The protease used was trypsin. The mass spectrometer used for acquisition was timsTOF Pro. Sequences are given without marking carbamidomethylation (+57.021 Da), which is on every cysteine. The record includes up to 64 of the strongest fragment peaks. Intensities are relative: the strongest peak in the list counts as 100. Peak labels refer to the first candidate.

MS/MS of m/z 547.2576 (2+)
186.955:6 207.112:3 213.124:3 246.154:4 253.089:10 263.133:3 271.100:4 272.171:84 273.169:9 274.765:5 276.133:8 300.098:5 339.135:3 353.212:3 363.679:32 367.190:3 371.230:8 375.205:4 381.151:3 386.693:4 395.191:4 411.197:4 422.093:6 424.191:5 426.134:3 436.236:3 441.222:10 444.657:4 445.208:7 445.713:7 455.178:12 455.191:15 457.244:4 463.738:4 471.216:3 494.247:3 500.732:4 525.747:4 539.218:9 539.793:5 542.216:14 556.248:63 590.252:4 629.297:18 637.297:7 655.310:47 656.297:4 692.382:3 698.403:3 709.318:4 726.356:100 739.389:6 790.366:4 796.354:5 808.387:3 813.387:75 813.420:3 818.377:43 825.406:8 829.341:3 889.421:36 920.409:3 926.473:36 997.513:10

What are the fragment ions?
y3 +HER = 441.22; y4 +D = 556.25; y5 +V = 655.31; y6 +Y = 818.38; y7 +A = 889.42; y7++ = 445.21; b3 +GFA = 276.13; b7 = 790.37; y3-NH3 = 424.19; y4-NH3 = 539.22; y5-H2O = 637.30; y7++ isotope = 445.71

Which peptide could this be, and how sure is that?
GFAYVDHER
Confidence: confident
Could also be: none found

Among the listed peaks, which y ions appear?
y3, y4, y5, y6 and y7.

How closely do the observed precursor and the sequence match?
+1.6 ppm, based on a calculated m/z of 547.2567.

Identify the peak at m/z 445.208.
The signal at m/z 445.208 is annotated y7++: the last 7 residues (AYVDHER), charge 2+.

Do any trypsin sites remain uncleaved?
Missed cleavages: none.